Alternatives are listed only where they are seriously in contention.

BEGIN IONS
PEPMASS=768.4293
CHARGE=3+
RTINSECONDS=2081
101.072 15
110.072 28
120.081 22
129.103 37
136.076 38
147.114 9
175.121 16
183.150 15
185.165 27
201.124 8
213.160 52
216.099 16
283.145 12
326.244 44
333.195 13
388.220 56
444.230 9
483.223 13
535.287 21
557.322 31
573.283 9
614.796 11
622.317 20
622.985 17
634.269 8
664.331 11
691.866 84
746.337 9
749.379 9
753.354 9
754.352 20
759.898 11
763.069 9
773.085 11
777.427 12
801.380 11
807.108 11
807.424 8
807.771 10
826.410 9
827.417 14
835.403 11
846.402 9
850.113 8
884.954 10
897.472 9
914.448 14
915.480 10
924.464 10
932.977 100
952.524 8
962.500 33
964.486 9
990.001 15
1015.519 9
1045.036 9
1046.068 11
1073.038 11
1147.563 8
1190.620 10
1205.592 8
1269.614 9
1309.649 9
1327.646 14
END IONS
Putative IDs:
#1 LVLLPNGVDPALFQPGDPERR (prob. 0.90)
Calculated monoisotopic mass: 2302.2434 Da; Mass error: +9.8 ppm; Protein's organism: Acididesulfobacillus acetoxydans
Assigned peaks: 175.12 y1, 557.32 y4, 826.41 y7, 691.87 y12²⁺, 749.38 y13²⁺, 827.42 y15²⁺, 932.98 y17²⁺, 1046.07 y19²⁺, 213.16 b2, 326.24 b3, 924.46 y17-NH3²⁺, 185.17 a2, 483.22 int(PNGVD), 101.07 Q immonium, 120.08 F immonium
Probable second peptide in the scan: SQEEAKQIAQDLGQELFPSGK [z=3] - 147.11 y1, 216.10 b2, 388.22 y4, 535.29 y5, 801.38 b7, 962.50 y9

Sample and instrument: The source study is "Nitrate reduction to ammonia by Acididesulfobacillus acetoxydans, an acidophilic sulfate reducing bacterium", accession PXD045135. Taxon: Acididesulfobacillus acetoxydans. Sample details: strain: DSM 29876; material: cells; medium: anoxic basal medium with glycerol and yeast extract; time: mid-exponential phase; treatment: nitrate as electron acceptor (20 mM nitrate). The digest was prepared with trypsin. Mass spectrometer Orbitrap Exploris 480, fragmentation HCD.